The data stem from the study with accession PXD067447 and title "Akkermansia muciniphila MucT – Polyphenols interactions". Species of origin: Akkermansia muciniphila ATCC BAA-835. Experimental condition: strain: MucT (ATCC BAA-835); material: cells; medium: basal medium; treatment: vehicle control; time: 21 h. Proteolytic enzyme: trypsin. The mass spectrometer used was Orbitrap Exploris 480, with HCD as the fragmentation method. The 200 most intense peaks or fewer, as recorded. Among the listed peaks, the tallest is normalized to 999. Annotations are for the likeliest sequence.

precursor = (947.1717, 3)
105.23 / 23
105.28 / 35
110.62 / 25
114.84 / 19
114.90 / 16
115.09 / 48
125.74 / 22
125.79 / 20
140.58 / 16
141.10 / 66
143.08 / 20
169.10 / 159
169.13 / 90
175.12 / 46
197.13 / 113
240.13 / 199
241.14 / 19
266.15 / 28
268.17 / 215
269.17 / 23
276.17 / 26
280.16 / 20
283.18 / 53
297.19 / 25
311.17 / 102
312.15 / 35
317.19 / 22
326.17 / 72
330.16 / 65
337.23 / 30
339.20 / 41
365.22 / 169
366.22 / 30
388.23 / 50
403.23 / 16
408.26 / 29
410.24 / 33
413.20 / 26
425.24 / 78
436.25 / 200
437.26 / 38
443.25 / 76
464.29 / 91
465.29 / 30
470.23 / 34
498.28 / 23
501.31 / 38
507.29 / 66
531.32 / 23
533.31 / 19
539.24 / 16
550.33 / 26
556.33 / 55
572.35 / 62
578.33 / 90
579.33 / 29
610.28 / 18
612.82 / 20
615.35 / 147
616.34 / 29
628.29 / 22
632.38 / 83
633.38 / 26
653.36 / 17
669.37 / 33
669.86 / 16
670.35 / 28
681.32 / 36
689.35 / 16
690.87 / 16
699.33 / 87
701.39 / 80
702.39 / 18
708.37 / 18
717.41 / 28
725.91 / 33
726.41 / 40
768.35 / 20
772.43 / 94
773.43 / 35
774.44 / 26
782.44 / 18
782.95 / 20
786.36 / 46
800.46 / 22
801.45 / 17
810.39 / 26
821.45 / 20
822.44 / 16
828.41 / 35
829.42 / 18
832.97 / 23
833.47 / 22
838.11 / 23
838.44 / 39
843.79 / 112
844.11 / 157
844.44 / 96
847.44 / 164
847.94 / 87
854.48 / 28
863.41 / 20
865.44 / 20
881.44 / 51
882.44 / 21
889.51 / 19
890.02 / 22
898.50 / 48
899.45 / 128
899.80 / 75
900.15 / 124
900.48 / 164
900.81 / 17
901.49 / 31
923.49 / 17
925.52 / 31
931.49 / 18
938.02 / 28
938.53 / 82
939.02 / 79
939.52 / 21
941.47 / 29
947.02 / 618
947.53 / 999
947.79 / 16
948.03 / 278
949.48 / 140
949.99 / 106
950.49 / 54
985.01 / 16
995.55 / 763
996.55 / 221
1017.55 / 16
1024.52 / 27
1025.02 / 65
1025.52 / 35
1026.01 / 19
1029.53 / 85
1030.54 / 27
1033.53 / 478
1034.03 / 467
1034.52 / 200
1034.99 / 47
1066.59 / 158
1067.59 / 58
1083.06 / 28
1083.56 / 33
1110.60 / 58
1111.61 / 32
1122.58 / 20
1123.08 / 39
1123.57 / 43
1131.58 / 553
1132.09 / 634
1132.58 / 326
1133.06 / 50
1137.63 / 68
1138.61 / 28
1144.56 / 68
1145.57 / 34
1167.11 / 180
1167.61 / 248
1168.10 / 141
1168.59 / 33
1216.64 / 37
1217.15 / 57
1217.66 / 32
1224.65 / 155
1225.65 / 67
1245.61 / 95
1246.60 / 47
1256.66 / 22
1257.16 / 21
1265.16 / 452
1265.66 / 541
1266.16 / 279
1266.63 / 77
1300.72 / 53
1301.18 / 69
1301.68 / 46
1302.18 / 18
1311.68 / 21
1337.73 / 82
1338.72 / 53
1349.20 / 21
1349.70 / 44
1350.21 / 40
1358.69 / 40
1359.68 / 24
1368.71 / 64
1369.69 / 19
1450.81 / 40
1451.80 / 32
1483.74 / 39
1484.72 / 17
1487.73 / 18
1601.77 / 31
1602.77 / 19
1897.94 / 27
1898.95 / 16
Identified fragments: a2 = 115.09, b2 = 143.08, y1 = 175.12, b3 = 240.13, b3 M+1 = 241.14, int(PAP) = 266.15, int(APV) = 268.17, int(APV) M+1 = 269.17, a4 = 283.18, int(PAK) = 297.19, b4 = 311.17, y3 = 317.19, int(LTD) = 330.16, int(APVA) = 339.20, int(PAPV) = 365.22, int(PAPV) M+1 = 366.22, y4 = 388.23, int(PAPVA) = 436.25, int(PAPVA) M+1 = 437.26, int(PVAPV) = 464.29, int(PVAPV) M+1 = 465.29, y5 = 501.31, b6 = 507.29, int(PAPVAP) = 533.31, a7 = 550.33, y6 = 572.35, b7 = 578.33, int(PAPAKN) = 579.33, int(PAKNEL) = 653.36, y7 = 701.39, y7 M+1 = 702.39, y8 = 772.43, y8 M+1 = 773.43, y8 M+2 = 774.44, y16(2+) = 865.44, y28(3+) = 923.49, y18(2+) = 949.48, y18(2+) M+1 = 949.99, y18(2+) M+2 = 950.49, y19(2+) = 985.01, y20-18(2+) = 1024.52, y20-17(2+) = 1025.02, y20-17(2+) M+1 = 1025.52, y20-17(2+) M+2 = 1026.01, y10 = 1029.53, y10 M+1 = 1030.54, y20(2+) = 1033.53, y20(2+) M+1 = 1034.03, y20(2+) M+2 = 1034.52, y21(2+) = 1083.06, y21(2+) M+1 = 1083.56, y22-18(2+) = 1122.58, y22-17(2+) = 1123.08, y22(2+) = 1131.58, y22(2+) M+1 = 1132.09, y22(2+) M+2 = 1132.58, y11 = 1144.56, y11 M+1 = 1145.57, y23(2+) = 1167.11, y23(2+) M+1 = 1167.61, y23(2+) M+2 = 1168.10, y24(2+) = 1216.64, y24(2+) M+1 = 1217.15, y12 = 1245.61, y12 M+1 = 1246.60, y25-17(2+) = 1256.66, y25-17(2+) M+1 = 1257.16, y25(2+) = 1265.16, y25(2+) M+1 = 1265.66, y25(2+) M+2 = 1266.16, y27(2+) = 1349.20, y27(2+) M+1 = 1349.70, y27(2+) M+2 = 1350.21, y13 = 1358.69, y14 = 1487.73, y15 = 1601.77, y15 M+1 = 1602.77
What it could be:
1. AAPAPVAPVPAPAKNELTDEQAEAIAAAR (98%)
Monoisotopic mass: 2838.4876 Da | Precursor error: +2.0 ppm | Explained intensity: 49% | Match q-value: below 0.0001 | Protein: Transcriptional regulator, TraR/DksA family (Amuc_0096, B2ULP7) | Measured neutral mass: 2838.493 Da | Order not fixed by the main ion series: P12-A13, E20-Q21
Likely also present: ISPLDGSSAAPPSVPLETR/2 at m/z 947.50, with y2 = 276.17, y5 = 615.35, b9 = 828.41, y8 = 898.50, b10 = 899.45, y9 = 995.55, y10 = 1066.59, y11 = 1137.63, y12 = 1224.65, y13 = 1311.68, y14 = 1368.71, y15 = 1483.74